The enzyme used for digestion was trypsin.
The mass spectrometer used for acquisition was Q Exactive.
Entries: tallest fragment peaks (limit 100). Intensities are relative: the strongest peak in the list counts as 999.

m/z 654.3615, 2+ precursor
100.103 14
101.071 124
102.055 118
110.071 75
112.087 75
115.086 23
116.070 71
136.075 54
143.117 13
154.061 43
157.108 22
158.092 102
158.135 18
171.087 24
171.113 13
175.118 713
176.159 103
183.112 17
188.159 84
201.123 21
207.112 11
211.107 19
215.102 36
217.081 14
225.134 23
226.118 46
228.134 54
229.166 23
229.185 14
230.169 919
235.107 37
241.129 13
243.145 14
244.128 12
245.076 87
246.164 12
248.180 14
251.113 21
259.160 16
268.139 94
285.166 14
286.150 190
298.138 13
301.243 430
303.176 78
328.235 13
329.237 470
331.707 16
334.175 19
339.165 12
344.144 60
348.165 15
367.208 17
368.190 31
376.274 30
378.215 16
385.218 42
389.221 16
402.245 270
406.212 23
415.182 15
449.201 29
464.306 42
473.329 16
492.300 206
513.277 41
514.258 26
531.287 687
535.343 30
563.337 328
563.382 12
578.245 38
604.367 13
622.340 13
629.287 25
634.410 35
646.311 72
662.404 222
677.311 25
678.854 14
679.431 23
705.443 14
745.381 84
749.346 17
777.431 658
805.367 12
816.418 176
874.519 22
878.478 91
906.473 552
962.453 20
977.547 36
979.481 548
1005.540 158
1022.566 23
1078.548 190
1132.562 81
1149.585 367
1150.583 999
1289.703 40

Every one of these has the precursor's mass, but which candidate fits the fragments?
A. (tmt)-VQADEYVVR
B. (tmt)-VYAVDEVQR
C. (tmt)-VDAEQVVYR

Answer: B
b and y ions that find a matching peak: 3 for A, 15 for B and 3 for C.

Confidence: 99%
Ions assigned:
| m/z | ion |
|---|---|
| 175.12 | y1+ |
| 303.18 | y2+ |
| 402.25 | y3+ |
| 531.29 | y4+ |
| 646.31 | y5+ |
| 745.38 | y6+ |
| 816.42 | y7+ |
| 979.48 | y8+ |
| 329.24 | b1+ |
| 492.30 | b2+ |
| 563.34 | b3+ |
| 662.40 | b4+ |
| 777.43 | b5+ |
| 906.47 | b6+ |
| 1005.54 | b7+ |
| 157.11 | y1-H2O+ |
| 158.09 | y1-NH3+ |
| 285.17 | y2-H2O+ |
| 286.15 | y2-NH3+ |
| 385.22 | y3-NH3+ |
| 513.28 | y4-H2O+ |
| 514.26 | y4-NH3+ |
| 629.29 | y5-NH3+ |
| 962.45 | y8-NH3+ |
| 301.24 | a1+ |
| 464.31 | a2+ |
| 535.34 | a3+ |
| 634.41 | a4+ |
| 878.48 | a6+ |
| 977.55 | a7+ |
| 143.12 | internal-AV-CO |
| 171.11 | internal-AV |
| 207.11 | internal-YA-CO |
| 215.10 | internal-VD |
| 217.08 | internal-DE-CO |
| 228.13 | internal-VQ |
| 235.11 | internal-YA |
| 245.08 | internal-DE |
| 334.18 | internal-YAV |
| 344.14 | internal-VDE |
| 415.18 | internal-AVDE |
| 449.20 | internal-YAVD |
| 101.07 | Q immonium |
| 102.06 | E immonium |
| 112.09 | R-NH3 immonium |
| 136.08 | Y immonium |
| 230.17 | whole tag |